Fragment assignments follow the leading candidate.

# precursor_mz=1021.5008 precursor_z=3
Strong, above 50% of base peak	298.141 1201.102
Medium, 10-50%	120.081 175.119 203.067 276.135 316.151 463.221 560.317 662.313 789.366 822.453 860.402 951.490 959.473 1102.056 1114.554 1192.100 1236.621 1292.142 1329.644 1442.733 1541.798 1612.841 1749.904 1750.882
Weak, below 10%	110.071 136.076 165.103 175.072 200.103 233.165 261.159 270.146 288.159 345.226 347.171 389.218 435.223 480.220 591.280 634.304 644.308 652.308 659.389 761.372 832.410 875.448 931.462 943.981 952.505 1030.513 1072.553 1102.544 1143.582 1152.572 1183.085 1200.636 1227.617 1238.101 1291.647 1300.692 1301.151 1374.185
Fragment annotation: 175.119 -> y1, 345.226 -> y3, 560.317 -> y5, 659.389 -> y6, 822.453 -> y7, 951.490 -> y8, 1114.554 -> y9, 1329.644 -> y11, 1442.733 -> y12, 1541.798 -> y13, 1612.841 -> y14, 1749.904 -> y15, 875.448 -> y15²⁺, 943.981 -> y16²⁺, 1102.056 -> y20²⁺, 1152.572 -> y21²⁺, 1201.102 -> y22²⁺, 1236.621 -> y23²⁺, 1374.185 -> y25²⁺, 203.067 -> b2, 316.151 -> b3, 463.221 -> b4, 591.280 -> b5, 662.313 -> b6, 931.462 -> b18²⁺, 1143.582 -> y21-H2O²⁺, 1192.100 -> y22-H2O²⁺, 1227.617 -> y23-H2O²⁺, 1291.647 -> y24-H2O²⁺, 1292.142 -> y24-NH3²⁺, 298.141 -> b3-H2O, 644.308 -> b6-H2O, 175.072 -> a2, 288.159 -> a3, 435.223 -> a4, 200.103 -> QA internal, 233.165 -> LF-CO internal, 261.159 -> LF internal, 270.146 -> APT internal, 276.135 -> FQ internal, 347.171 -> FQA internal, 389.218 -> LFQ internal, 110.071 -> immonium H, 120.081 -> immonium F, 136.076 -> immonium Y
Suggested sequence: DSLFQAPTGTGTHHAVLQSYEYVSQGLR
Confidence: 0.99
Formula: C135H204N38O44
Error: -2.9 ppm
Share of listed intensity explained: 83%
Cleavages seen: 21 of 27
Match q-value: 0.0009
Neutral mass: 3061.481 Da

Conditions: Enzyme used for proteolysis: trypsin. Fragmentation type: HCD.